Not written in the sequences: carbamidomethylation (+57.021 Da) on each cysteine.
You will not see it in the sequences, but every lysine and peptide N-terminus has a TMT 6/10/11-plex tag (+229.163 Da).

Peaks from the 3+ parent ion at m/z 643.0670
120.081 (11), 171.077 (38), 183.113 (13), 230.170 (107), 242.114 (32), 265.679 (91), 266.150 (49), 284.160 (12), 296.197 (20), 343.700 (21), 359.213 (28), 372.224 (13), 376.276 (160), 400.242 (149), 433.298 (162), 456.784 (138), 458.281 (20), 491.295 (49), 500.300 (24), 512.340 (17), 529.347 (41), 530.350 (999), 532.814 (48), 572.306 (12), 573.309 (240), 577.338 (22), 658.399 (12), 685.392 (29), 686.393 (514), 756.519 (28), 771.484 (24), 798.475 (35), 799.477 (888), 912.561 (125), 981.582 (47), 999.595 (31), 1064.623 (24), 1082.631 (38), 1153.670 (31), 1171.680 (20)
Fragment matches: y1 +K at 376.276 | y2 +G at 433.298 | y3 +P at 530.350 | y3++ at 265.679 | y5 +LI at 756.519 | b1 +E at 359.213 | b2 +V at 458.281 | b3 +D at 573.309 | b4 +I at 686.393 | b5 +L at 799.477 | b6 +I at 912.561 | b7 +S at 999.595 | b9 +TA at 1171.680 | y3-H2O at 512.340 | b7-H2O at 981.582 | b8-H2O at 1082.631 | b9-H2O at 1153.670 | a4 at 658.399 | a5 at 771.484 | intact tag at 230.170
Possible peptides: {"EVDILISTALIPGK": 0.99}
Bonds covered: 11 of 13
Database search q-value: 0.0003
From protein: NAD(P) transhydrogenase, mitochondrial (NNT, Q13423)
Protein positions: 310-323
Neutral mass: 1926.179 Da
Stretches of unproven order: T8-A9

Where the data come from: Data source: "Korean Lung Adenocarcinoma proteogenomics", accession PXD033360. Organism of origin: Homo sapiens. Conditions of this sample: material: lung tissue; clinical group: never-smoker lung adenocarcinoma without EGFR or ALK alteration; extract: tryptic peptides, high-pH reversed-phase fraction, global proteome; fraction: 14. Proteolysis was carried out with trypsin. MS2 spectra: HCD, acquired on Q Exactive.